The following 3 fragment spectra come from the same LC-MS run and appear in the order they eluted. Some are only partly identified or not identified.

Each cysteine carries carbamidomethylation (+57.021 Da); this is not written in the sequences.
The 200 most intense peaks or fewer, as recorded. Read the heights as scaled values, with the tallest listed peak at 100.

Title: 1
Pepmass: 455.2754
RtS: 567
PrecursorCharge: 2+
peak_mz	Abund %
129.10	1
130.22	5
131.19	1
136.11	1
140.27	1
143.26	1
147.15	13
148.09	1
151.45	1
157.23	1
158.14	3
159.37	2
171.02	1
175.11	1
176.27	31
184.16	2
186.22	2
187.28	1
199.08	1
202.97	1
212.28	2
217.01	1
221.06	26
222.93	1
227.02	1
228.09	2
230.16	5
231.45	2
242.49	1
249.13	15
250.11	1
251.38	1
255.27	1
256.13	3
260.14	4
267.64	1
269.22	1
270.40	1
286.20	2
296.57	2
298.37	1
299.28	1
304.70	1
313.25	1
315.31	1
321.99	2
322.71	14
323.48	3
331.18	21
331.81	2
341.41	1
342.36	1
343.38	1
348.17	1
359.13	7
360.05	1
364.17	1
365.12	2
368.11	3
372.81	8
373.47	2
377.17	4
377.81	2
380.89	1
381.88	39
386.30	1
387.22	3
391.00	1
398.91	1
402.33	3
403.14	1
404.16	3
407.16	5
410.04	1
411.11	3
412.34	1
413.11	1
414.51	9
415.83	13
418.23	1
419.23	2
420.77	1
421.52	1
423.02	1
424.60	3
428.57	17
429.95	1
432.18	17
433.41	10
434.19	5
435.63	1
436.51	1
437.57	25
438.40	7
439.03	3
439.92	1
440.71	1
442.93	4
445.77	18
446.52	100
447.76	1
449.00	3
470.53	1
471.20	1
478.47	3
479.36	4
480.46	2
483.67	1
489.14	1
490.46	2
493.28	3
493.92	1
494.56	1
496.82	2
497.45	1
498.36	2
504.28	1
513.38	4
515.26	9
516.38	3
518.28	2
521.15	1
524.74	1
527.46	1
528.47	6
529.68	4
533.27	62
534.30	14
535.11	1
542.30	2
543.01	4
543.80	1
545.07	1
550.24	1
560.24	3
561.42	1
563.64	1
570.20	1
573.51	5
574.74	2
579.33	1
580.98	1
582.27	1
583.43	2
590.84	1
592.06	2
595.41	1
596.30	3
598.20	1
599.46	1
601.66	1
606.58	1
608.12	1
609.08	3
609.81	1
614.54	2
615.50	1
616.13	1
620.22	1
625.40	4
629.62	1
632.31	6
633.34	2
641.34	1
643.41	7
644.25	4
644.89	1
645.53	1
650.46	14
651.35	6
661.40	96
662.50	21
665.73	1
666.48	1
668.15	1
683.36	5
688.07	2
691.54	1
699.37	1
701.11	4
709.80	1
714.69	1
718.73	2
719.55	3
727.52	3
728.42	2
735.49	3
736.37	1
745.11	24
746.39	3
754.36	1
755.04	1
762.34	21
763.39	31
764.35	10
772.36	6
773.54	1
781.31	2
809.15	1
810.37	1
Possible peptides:
#1 FTKTTAIK	0.98
Mods: none | Monoisotopic mass: 908.5331 Da | Precursor mass error: +3.4 ppm | Bond coverage: 7 of 7
Ions assigned: 147.15 y1+ | 260.14 y2+ | 331.18 y3+ | 432.18 y4+ | 533.27 y5+ | 661.40 y6+ | 762.34 y7+ | 381.88 y7++ | 249.13 b2+ | 377.17 b3+ | 650.46 b6+ | 763.39 b7+ | 515.26 y5-H2O+ | 643.41 y6-H2O+ | 359.13 b3-H2O+ | 632.31 b6-H2O+ | 746.39 b7-NH3+ | 221.06 a2+ | 446.52 parent-H2O++ | 360.05 b3-H2O+ 13C | 516.38 y5-H2O+ 13C | 534.30 y5+ 13C | 644.25 y6-H2O+ 13C | 651.35 b6+ 13C | 662.50 y6+ 13C | 764.35 b7+ 13C

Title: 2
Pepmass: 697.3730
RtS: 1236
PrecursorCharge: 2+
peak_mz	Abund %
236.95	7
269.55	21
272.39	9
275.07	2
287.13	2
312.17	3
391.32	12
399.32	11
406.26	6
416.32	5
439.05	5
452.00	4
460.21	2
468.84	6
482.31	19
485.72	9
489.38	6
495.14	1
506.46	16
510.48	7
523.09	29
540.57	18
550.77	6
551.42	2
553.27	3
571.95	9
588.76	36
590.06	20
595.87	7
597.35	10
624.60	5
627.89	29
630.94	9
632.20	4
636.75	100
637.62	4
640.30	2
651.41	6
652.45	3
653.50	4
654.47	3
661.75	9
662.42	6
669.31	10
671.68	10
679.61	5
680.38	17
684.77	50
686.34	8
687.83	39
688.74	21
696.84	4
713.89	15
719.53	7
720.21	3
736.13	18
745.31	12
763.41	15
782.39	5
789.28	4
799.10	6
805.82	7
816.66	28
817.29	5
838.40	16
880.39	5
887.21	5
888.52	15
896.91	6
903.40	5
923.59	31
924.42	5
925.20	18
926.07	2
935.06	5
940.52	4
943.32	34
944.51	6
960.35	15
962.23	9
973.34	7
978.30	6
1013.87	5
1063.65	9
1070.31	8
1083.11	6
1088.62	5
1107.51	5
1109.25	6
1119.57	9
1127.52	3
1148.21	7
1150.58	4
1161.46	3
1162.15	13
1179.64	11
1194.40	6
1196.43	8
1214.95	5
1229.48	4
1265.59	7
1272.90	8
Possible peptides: unknown

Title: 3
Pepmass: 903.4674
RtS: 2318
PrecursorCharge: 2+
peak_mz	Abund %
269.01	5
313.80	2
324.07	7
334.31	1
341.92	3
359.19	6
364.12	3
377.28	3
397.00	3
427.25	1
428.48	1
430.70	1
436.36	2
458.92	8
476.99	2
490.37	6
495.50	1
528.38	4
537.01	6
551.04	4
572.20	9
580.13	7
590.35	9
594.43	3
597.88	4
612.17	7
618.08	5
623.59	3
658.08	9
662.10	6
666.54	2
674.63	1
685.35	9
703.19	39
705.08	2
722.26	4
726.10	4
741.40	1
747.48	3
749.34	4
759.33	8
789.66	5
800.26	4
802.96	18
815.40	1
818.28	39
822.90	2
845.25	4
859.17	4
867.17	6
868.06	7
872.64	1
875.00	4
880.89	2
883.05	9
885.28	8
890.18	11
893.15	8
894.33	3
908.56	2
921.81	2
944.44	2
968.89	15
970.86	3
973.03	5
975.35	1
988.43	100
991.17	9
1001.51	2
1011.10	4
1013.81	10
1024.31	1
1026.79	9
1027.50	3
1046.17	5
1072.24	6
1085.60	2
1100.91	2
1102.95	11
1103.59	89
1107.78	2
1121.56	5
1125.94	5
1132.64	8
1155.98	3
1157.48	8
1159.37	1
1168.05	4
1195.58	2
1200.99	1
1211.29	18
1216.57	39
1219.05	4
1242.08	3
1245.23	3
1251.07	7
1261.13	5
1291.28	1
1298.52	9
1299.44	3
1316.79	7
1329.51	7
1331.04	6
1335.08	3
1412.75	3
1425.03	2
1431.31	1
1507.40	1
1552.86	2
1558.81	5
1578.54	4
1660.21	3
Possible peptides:
#1 EAYLLLDPDNTALETK	0.99
Mods: none | Monoisotopic mass: 1804.9095 Da | Precursor mass error: +6.0 ppm | Bond coverage: 8 of 15 | Protein: Aminopeptidase (pepN, F9UMD4)
Ions assigned: 377.28 y3+ | 490.37 y4+ | 988.43 y9+ | 1103.59 y10+ | 1216.57 y11+ | 1329.51 y12+ | 364.12 b3+ | 590.35 b5+ | 703.19 b6+ | 818.28 b7+ | 1316.79 b12+ | 1558.81 b14+ | 359.19 y3-H2O+ | 759.33 y7-NH3+ | 572.20 b5-H2O+ | 685.35 b6-H2O+ | 800.26 b7-H2O+ | 1298.52 b12-H2O+ | 1412.75 b13-NH3+

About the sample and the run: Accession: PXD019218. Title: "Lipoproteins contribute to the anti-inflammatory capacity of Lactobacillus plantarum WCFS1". Sample species: Lactiplantibacillus plantarum WCFS1. The sample was digested using trypsin. For these measurements the instrument was LTQ Orbitrap and fragmentation was done by CID. MS2 resolution: low (0.5 m/z tolerance).